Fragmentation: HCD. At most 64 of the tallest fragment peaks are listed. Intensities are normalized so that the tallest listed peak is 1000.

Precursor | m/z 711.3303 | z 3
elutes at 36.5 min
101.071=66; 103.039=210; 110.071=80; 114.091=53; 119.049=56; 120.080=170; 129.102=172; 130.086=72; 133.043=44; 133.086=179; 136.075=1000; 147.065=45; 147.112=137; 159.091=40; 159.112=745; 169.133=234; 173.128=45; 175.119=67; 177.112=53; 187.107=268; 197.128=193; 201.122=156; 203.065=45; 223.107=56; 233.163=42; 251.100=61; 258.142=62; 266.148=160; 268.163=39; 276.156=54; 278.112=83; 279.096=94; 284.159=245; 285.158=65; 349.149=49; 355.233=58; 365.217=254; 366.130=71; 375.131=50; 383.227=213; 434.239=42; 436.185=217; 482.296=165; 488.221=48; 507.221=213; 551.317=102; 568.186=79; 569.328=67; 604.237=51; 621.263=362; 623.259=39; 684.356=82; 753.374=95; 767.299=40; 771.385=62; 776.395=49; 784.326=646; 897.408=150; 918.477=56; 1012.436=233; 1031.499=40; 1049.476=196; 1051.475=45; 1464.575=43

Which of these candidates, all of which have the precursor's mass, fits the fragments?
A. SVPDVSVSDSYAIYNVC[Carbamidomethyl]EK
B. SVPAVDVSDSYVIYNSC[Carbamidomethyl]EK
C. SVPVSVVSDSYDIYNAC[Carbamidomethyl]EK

Best fit: C

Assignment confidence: very strong
Assignments:
y1-H2O 129.102
y1-NH3 130.086
immonium C(cam) 133.043
immonium Y 136.075
y1 147.112
a2 159.112
internal VP-CO 169.133
b2 187.107
internal VP 197.128
internal SD 203.065
internal SY-CO 223.107
internal SY 251.100
y2-H2O 258.142
b3-H2O 266.148
y2 276.156
internal YN 278.112
internal YD 279.096
b3 284.159
internal YNA 349.149
a4 355.233
b4-H2O 365.217
internal DSY 366.130
b4 383.227
y3 436.185
internal PVSVV 482.296
y4 507.221
b6-H2O 551.317
b6 569.328
y5-NH3 604.237
y5 621.263
y10-NH3++ 623.259
y6-NH3 767.299
y6 784.326
y7 897.408
y8 1012.436